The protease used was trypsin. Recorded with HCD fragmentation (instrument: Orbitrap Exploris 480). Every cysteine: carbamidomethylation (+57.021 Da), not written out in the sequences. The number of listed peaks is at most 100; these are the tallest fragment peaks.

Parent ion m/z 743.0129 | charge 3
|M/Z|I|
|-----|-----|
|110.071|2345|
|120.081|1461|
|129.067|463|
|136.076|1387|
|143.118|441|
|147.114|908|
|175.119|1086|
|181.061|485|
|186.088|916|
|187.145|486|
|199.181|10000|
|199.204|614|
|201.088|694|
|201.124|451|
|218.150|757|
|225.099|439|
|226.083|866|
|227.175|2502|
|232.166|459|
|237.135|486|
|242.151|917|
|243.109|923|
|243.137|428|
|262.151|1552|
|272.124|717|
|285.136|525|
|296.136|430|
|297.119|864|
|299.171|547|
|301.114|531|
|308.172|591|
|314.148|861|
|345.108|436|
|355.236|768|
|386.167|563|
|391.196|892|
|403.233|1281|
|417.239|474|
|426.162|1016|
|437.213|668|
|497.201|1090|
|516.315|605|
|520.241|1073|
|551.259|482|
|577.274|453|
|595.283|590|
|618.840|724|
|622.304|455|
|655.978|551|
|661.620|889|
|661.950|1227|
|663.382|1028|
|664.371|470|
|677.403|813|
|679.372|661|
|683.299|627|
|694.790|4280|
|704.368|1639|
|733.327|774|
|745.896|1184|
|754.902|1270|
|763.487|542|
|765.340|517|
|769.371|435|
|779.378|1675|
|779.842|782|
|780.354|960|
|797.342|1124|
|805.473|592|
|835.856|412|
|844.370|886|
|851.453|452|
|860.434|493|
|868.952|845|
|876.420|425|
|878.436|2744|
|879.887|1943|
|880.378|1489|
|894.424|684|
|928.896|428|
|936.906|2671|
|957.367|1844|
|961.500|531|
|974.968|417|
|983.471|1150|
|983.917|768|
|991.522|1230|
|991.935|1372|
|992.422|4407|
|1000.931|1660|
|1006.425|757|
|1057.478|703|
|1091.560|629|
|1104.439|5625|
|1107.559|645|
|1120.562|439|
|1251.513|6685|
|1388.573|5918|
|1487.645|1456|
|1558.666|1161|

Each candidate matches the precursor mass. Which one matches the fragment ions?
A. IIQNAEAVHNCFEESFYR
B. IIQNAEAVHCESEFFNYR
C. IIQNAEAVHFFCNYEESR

C = IIQNAEAVHFFCNYEESR.

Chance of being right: 99%
Peak labels: 175.119 y1; 262.151 y2; 391.196 y3; 520.241 y4; 683.299 y5; 797.342 y6; 957.367 y7; 1104.439 y8; 1251.513 y9; 1388.573 y10; 694.790 y10^2; 1487.645 y11; 1558.666 y12; 779.842 y12^2; 844.370 y13^2; 879.887 y14^2; 936.906 y15^2; 1000.931 y16^2; 1057.478 y17^2; 227.175 b2; 355.236 b3; 835.856 y13-NH3^2; 991.935 y16-H2O^2; 992.422 y16-NH3^2; 199.181 a2; 186.088 internal NA; 201.088 internal AE; 237.135 internal VH; 242.151 internal IQ; 243.109 internal QN; 272.124 internal AEA; 285.136 internal HF; 308.172 internal AVH; 314.148 internal QNA; 386.167 internal NAEA; 437.213 internal EAVH; 110.071 Imm-H; 120.081 Imm-F; 136.076 Imm-Y